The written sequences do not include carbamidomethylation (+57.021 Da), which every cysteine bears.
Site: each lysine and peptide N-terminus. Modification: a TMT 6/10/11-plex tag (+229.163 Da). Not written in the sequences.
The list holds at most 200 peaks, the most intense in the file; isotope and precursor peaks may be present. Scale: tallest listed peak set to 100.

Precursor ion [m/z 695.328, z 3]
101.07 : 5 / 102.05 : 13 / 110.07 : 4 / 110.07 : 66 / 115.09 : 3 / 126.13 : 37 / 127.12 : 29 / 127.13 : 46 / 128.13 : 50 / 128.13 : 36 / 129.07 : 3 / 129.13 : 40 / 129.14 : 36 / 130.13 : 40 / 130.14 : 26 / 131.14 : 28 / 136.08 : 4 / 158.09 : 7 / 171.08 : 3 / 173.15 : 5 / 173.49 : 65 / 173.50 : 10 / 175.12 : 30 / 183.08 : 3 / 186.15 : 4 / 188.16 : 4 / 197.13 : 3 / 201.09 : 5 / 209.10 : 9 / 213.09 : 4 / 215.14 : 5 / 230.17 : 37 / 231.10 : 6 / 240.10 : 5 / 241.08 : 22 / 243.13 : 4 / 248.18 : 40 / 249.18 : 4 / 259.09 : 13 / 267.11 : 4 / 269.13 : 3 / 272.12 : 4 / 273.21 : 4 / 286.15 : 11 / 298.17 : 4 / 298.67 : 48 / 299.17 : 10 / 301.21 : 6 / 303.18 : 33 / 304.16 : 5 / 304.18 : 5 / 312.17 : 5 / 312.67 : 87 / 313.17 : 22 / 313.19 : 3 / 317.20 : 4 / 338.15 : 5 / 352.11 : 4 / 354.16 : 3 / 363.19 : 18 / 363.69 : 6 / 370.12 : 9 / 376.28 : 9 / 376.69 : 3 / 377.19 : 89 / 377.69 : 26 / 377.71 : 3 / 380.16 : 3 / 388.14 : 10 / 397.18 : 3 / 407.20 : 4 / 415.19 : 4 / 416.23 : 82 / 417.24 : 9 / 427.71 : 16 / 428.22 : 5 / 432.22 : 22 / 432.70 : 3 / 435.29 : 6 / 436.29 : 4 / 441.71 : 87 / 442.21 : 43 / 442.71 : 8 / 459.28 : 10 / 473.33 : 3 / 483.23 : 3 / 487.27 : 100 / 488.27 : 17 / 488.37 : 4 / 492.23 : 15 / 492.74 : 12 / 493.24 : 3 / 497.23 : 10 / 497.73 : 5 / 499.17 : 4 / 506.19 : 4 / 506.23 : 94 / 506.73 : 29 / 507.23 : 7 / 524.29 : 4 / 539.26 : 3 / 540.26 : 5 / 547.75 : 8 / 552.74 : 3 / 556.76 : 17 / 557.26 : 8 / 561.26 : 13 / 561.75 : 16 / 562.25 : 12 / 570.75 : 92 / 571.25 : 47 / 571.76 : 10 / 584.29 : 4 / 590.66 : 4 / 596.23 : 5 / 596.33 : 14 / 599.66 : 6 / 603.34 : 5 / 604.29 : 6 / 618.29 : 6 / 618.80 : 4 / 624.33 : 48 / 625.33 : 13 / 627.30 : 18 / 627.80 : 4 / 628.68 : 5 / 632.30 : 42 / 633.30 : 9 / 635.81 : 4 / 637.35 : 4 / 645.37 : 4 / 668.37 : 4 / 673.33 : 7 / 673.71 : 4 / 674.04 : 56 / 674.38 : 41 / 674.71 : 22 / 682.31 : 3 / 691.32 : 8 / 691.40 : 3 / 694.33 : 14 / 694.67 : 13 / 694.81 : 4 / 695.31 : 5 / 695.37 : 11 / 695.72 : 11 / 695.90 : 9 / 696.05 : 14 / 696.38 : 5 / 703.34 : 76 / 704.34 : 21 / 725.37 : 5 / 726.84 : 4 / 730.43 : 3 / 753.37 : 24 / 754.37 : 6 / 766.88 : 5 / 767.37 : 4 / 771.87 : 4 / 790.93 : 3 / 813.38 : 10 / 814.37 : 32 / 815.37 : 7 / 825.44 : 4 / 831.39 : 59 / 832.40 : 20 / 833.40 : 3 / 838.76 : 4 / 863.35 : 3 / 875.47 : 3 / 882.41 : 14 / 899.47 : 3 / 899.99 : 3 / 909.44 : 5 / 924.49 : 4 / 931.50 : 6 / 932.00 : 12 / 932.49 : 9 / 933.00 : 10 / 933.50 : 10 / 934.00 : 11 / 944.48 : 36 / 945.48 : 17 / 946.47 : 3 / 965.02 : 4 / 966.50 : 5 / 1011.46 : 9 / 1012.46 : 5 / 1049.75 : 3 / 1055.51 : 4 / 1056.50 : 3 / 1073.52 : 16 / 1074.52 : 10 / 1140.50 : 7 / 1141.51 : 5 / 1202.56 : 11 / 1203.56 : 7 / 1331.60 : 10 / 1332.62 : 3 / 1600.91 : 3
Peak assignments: 101.07 (imm Q), 102.05 (imm E), 110.07 (imm H), 126.13 (tag reporter), 127.12 (tag reporter), 127.13 (tag reporter), 128.13 (tag reporter), 128.13 (tag reporter), 129.13 (tag reporter), 129.14 (tag reporter), 130.13 (tag reporter), 130.14 (tag reporter), 131.14 (tag reporter), 158.09 (y1-NH3), 175.12 (y1), 183.08 (internal-AE-H2O), 201.09 (internal-AE), 209.10 (internal-AH), 215.14 (internal-EL-CO), 230.17 (tag ion), 231.10 (internal-EE-CO), 241.08 (internal-EE-H2O), 243.13 (internal-EL), 259.09 (internal-EE), 267.11 (internal-HE), 272.12 (internal-AAE), 273.21 (a1), 286.15 (y2-NH3), 301.21 (b1), 303.18 (y2), 304.18 (y2 M+1), 312.67 (b4++), 313.17 (b4++ M+1), 313.19 (internal-LQA), 338.15 (internal-AHE), 370.12 (internal-EEE-H2O), 377.19 (b5++), 377.69 (b5++ M+1), 388.14 (internal-EEE), 407.20 (y7-H2O++), 415.19 (y3-NH3), 416.23 (b2), 417.24 (b2 M+1), 432.22 (y3), 432.70 (b6-H2O++), 441.71 (b6++), 442.21 (b6++ M+1), 442.71 (b6++ M+2), 459.28 (a3), 487.27 (b3), 488.27 (b3 M+1), 497.23 (b7-H2O++), 497.73 (b7-H2O++ M+1), 506.23 (b7++), 506.73 (b7++ M+1), 507.23 (b7++ M+2), 561.26 (y4), 561.75 (b8-H2O++), 562.25 (b8-H2O++ M+1), 570.75 (b8++), 571.25 (b8++ M+1), 571.76 (b8++ M+2), 596.33 (a4), 618.29 (b9-H2O++), 618.80 (b9-H2O++ M+1), 624.33 (b4), 625.33 (b4 M+1), 627.30 (b9++), 627.80 (b9++ M+1), 632.30 (y5), 633.30 (y5 M+1), 691.32 (b10++), 703.34 (y6), 704.34 (y6 M+1), 725.37 (a5), 726.84 (b11++), 753.37 (b5), 754.37 (b5 M+1), 813.38 (y7-H2O), 814.37 (y7-NH3), 815.37 (y7-NH3 M+1), 831.39 (y7), 832.40 (y7 M+1), 833.40 (y7 M+2), 882.41 (b6), 944.48 (y8), 945.48 (y8 M+1), 1011.46 (b7), 1012.46 (b7 M+1), 1055.51 (y9-H2O), 1056.50 (y9-H2O M+1), 1073.52 (y9), 1074.52 (y9 M+1), 1140.50 (b8), 1141.51 (b8 M+1), 1202.56 (y10), 1331.60 (y11)
Best hit: ADAHEEEELQAAEEQR
Match probability: 0.99
Close rivals: none in contention
Matched intensity: 73%
Bonds covered: 15 of 15
Neutral mass: 2082.962 Da

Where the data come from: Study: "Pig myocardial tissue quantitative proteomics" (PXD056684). Organism(s): Sus scrofa domesticus. Sample details: strain: Large White; material: myocardial tissue. Protease for the digest: trypsin. Spectra were acquired by HCD fragmentation; the instrument was Orbitrap Fusion.